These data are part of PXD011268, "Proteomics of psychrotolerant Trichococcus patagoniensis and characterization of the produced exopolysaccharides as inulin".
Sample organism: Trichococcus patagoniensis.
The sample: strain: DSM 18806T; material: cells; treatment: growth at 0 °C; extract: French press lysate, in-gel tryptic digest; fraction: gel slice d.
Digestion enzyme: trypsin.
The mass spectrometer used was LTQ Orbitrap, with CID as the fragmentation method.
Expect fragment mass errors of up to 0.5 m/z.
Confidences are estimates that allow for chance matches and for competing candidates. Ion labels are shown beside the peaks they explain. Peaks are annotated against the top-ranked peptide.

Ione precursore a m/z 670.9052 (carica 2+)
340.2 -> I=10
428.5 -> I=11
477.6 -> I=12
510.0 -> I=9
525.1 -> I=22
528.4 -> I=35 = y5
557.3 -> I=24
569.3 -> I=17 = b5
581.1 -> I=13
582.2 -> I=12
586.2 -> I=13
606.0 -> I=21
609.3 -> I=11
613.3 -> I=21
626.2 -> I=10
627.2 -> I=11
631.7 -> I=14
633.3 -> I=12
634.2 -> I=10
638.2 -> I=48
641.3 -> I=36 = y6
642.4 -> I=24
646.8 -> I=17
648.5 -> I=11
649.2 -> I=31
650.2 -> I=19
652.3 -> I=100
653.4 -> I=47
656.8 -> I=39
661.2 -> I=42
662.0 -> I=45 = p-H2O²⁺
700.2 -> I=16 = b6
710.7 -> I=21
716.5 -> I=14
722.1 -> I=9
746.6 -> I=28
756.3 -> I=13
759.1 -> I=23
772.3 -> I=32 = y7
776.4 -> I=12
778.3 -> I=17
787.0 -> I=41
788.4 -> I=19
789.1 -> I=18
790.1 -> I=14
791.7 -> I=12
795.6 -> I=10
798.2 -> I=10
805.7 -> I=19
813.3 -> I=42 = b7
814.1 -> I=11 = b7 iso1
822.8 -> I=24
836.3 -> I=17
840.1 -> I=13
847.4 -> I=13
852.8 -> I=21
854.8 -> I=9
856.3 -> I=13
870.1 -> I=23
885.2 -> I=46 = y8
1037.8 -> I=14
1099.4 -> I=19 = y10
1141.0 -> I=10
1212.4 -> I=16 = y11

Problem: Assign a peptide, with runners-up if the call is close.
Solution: KIDVLMLGPQVK
How sure: almost certain

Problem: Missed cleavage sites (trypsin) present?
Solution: 1: after K1.

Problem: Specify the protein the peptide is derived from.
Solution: PTS system cellobiose-specific IIB component (C8U37_12055, A0A2T5IDC5), residues 52 to 63 (other genes whose proteins hold it: 1).

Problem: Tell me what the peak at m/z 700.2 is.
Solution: m/z 700.2 is b6: the first 6 residues (KIDVLM), charge 1+.